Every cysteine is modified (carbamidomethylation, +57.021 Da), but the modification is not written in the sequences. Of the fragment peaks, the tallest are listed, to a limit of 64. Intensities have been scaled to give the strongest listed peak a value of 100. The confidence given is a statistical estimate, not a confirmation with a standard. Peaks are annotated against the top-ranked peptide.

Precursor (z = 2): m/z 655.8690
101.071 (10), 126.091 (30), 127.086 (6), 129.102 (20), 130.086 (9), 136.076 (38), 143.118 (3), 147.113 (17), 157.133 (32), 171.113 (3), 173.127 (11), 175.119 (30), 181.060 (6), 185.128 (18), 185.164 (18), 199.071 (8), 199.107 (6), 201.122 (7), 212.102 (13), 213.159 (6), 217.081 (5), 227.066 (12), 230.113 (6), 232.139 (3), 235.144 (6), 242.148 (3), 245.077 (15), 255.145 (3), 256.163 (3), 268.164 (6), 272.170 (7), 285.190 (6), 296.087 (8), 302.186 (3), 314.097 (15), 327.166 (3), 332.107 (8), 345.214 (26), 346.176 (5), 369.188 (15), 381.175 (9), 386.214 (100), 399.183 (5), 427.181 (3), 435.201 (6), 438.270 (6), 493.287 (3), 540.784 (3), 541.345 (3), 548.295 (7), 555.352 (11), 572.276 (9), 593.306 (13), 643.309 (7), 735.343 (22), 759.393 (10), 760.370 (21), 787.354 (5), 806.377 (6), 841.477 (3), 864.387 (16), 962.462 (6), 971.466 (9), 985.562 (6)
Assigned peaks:
147.113,y1
345.214,y3
555.352,y5
841.477,y8
213.159,b2
129.102,y1-H2O
130.086,y1-NH3
540.784,y10-H2O++
185.164,a2
101.071,Imm-Q
Proposed sequence: VLQETGQPLPTK
Confidence in the match: 0.90
Modified residues: none; Chemical formula: C58H99N15O19; Theoretical neutral mass: 1309.7242 Da; Error: -0.5 ppm; Explained intensity: 17%; Bond coverage: 5 of 11; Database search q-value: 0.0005; Protein: SET domain-containing protein (PHATRDRAFT_45088, B7FWF2); Residues: 455-466; Observed mass: 1309.723 Da
Further peaks fit a co-eluting peptide: EDSLEYADPNR [z=2] - y1 175.119, b2 245.077, b3 332.107, y3 386.214, y5 572.276, y6 735.343, y7 864.387

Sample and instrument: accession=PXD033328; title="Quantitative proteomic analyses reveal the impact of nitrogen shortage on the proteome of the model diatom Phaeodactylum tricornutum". Taxonomy: Phaeodactylum tricornutum. Protein cleavage by trypsin. How were the spectra acquired? On Q Exactive HF, using HCD.